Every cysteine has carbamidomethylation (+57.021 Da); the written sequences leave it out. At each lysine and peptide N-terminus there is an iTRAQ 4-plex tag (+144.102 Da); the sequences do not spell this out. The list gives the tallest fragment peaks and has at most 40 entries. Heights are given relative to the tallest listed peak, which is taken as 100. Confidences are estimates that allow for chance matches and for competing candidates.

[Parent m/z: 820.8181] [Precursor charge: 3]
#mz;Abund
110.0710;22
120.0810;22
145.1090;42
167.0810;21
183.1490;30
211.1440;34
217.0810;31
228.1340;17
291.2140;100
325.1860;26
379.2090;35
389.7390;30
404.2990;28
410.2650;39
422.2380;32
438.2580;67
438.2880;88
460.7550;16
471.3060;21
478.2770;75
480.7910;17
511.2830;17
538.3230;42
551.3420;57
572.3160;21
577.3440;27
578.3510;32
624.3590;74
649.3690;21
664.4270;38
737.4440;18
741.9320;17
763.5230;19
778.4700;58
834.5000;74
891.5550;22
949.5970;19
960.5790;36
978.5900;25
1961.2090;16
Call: VGHILNLSPPLNLNPLWFK
Assignment confidence: 0.99
Mods: only the fixed ones
Precursor mass error: +1.1 ppm
Bond coverage: 12 of 18
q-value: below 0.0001
Neutral mass: 2459.432 Da
Stretches of unproven order: V1-H3, P10-N14
Fragment ions: 291.2140 y1, 438.2880 y2, 478.2770 HILN internal, 834.5000 y5, 624.3590 y3, 438.2580 b3, 778.4700 b6, 551.3420 b4, 538.3230 b9^2, 145.1090 whole tag, 410.2650 a3, 664.4270 b5, 960.5790 b8-H2O, 211.1440 PL internal, 422.2380 PPLN internal, 389.7390 b6^2, 183.1490 PL-CO internal, 325.1860 PLN internal, 978.5900 b8, 891.5550 b7, 110.0710 immonium H, 120.0810 immonium F, 649.3690 PPLNLN internal, 737.4440 y4, 480.7910 b8-H2O^2, 228.1340 LN internal, 741.9320 y11^2

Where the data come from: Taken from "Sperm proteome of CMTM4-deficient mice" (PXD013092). The specimen is from Mus musculus. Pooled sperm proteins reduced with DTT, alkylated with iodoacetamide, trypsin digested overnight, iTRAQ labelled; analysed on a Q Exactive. Proteins were cut into peptides with trypsin. Measured on Q Exactive.